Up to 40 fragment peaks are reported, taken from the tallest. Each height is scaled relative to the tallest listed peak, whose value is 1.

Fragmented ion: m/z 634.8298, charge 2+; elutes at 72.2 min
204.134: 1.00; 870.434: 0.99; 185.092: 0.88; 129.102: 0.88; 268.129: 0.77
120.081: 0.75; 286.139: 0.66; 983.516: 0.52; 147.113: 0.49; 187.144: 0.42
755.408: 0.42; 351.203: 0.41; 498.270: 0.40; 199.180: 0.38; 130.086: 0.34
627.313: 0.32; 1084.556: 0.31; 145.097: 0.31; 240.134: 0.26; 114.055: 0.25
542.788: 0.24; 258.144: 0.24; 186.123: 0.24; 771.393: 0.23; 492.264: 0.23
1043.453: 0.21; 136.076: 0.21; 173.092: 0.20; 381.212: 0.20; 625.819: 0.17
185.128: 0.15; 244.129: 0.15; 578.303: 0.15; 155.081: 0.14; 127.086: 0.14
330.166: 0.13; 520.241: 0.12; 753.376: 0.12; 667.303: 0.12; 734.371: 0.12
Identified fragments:
ion	m/z
b1	114.055
imm. F	120.081
y1-18	129.102
y1-17	130.086
int(AT-28)	145.097
y1	147.113
int(AT-18)	155.081
int(AT)	173.092
b2	185.092
y2-18	186.123
y2	204.134
int(DK)	244.129
a3	258.144
b3-18	268.129
b3	286.139
int(TLD)	330.166
y3	351.203
b4-18	381.212
y8^2	492.264
y4	498.270
int(DKEF)	520.241
y9^2	542.788
y10^2	578.303
parent-18^2	625.819
y5	627.313
b7-18	753.376
y6	755.408
b7	771.393
y7	870.434
y8	983.516
y9	1084.556
Best candidate: (+42.01)-AATLDKEFFGK (secure)
PTMs: acetylation on the N-terminus
Chemical formula: C59H89N13O18
Calculated mass: 1267.6449 Da
Intensity explained: 86%
Source protein: Aldose 1-epimerase (DPMN_086920, A0A9D4KT75)
Stretches of unproven order: none

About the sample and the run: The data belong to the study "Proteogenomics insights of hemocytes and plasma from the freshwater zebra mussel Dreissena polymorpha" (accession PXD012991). Taxon: Dreissena polymorpha. Enzyme: trypsin. MS used: Q Exactive.